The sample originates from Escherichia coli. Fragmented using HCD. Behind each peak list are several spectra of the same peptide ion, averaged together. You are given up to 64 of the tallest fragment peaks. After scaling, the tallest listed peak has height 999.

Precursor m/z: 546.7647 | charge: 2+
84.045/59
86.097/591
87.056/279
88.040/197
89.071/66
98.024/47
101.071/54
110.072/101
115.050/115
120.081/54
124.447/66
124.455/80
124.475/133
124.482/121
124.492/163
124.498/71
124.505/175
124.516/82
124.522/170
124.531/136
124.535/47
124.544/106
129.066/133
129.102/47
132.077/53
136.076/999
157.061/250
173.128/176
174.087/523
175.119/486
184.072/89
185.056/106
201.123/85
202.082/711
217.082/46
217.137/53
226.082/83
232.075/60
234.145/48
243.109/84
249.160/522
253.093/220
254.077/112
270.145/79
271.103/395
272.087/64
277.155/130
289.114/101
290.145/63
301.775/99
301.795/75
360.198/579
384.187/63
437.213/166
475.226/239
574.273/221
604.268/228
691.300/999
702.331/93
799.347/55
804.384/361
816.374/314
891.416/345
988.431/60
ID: YLNQHFDR (99%)
Elemental formula: C49H69N15O14
Monoisotopic mass: 1091.5148 Da
Explained intensity: 35%
Protein match: Trehalose-6-phosphate synthase (otsA, P31677)
Protein positions: 335-342
Residues the ladder does not order: Y1-L2
Annotation: imm. Y at 136.076, imm. L/I at 86.097, a2 at 249.160, y1 at 175.119, y6 at 816.374, imm. N at 87.056, y4 at 574.273, imm. D at 88.040, y3 at 437.213, b2 at 277.155, imm. H at 110.072, y5 at 702.331, y2 at 290.145, imm. Q-NH3 at 84.045, y6-NH3 at 799.347, imm. F at 120.081, imm. Q at 101.071